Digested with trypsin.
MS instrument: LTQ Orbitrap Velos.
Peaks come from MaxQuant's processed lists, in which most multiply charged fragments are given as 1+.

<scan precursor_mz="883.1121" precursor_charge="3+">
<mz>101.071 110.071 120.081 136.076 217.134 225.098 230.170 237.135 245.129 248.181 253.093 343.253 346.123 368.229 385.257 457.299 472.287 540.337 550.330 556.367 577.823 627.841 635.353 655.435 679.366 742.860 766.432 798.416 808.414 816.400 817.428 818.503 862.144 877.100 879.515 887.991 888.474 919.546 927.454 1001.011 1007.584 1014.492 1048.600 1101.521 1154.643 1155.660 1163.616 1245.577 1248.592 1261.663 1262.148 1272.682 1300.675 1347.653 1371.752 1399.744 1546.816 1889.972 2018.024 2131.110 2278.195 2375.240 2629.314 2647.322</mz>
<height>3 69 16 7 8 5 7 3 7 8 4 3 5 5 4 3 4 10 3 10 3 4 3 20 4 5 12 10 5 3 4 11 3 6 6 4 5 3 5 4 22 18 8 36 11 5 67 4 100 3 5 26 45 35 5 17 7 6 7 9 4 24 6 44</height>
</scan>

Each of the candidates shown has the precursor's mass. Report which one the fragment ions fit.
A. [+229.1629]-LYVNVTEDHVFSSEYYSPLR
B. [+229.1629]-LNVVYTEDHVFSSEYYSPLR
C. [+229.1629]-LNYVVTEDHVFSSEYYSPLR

(B)
In terms of matched b and y ions, the counts are 19 for A, 22 for B and 20 for C.

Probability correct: 99%
Assigned peaks:
385.257,y3
472.287,y4
635.353,y5
798.416,y6
927.454,y7
1014.492,y8
1101.521,y9
1248.592,y10
1347.653,y11
742.860,y12^2
343.253,b1
457.299,b2
556.367,b3
655.435,b4
818.503,b5
919.546,b6
1048.600,b7
1163.616,b8
1300.675,b9
1399.744,b10
1546.816,b11
817.428,b12^2
368.229,y3-NH3
808.414,b12-H2O^2
1272.682,a9
1371.752,a10
877.100,precursor-H2O^3
2647.322,precursor
225.098,int. DH-CO
237.135,int. HV
253.093,int. DH
346.123,int. TED
110.071,imm. H
120.081,imm. F
136.076,imm. Y
230.170,tag ion